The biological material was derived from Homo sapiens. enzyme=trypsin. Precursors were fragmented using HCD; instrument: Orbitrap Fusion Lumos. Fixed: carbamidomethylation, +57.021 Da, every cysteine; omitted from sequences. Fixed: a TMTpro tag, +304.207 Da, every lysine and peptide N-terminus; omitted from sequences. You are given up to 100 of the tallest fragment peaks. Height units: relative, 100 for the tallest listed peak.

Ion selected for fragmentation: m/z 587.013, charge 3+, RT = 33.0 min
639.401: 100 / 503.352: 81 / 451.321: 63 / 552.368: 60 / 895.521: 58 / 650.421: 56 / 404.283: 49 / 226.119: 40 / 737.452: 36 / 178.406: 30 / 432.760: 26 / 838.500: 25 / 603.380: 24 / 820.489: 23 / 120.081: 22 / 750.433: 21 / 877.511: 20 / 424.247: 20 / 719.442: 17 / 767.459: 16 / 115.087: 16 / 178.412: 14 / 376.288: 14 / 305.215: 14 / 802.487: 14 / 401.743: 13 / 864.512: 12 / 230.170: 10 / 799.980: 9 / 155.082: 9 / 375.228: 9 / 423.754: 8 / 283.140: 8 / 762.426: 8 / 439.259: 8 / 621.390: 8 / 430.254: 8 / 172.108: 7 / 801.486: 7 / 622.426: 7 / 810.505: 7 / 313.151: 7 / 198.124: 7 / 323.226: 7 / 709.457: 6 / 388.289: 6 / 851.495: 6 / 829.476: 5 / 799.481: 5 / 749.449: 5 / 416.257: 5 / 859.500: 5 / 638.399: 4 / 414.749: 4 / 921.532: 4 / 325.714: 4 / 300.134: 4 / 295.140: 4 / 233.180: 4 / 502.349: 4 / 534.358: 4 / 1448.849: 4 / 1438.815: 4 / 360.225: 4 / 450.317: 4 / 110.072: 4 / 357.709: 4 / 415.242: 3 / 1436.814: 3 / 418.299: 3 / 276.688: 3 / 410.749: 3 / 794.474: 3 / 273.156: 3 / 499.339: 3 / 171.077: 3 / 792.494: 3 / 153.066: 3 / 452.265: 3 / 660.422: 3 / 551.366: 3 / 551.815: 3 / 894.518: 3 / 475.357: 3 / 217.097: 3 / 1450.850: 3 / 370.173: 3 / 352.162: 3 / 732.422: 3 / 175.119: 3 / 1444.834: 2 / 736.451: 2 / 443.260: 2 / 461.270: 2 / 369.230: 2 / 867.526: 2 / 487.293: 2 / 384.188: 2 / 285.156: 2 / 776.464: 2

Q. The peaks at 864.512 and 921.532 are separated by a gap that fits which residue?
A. Measured gap 57.020 versus residue mass 57.021: a match to glycine (G).

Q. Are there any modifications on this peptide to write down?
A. No modifications to list.

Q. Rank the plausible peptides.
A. VVFSTGPQSTK 0.99

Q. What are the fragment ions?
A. 639.401 (y3) | 503.352 (b2) | 451.321 (y1) | 552.368 (y2) | 895.521 (b6) | 650.421 (b3) | 404.283 (b1) | 226.119 (PQ internal) | 737.452 (b4) | 432.760 (y5++) | 838.500 (b5) | 820.489 (b5-H2O) | 120.081 (immonium F) | 750.433 (y4-NH3) | 877.511 (b6-H2O) | 424.247 (y5-NH3++) | 719.442 (b4-H2O) | 767.459 (y4) | 376.288 (a1) | 305.215 (whole tag) | 864.512 (y5) | 155.082 (GP internal) | 375.228 (y4-H2O++) | 423.754 (y5-H2O++) | 283.140 (GPQ internal) | 621.390 (y3-H2O) | 622.426 (a3) | 810.505 (a5) | 313.151 (PQS internal) | 198.124 (PQ-CO internal) | 709.457 (a4) | 749.449 (y4-H2O) | 921.532 (y6) | 295.140 (PQS-H2O internal) | 534.358 (y2-H2O) | 276.688 (y2++) | 452.265 (y6-H2O++) | 475.357 (a2) | 370.173 (GPQS internal) | 461.270 (y6++) | 867.526 (a6) | 384.188 (TGPQ internal)

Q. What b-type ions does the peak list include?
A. b1, b2, b3, b4, b5 and b6.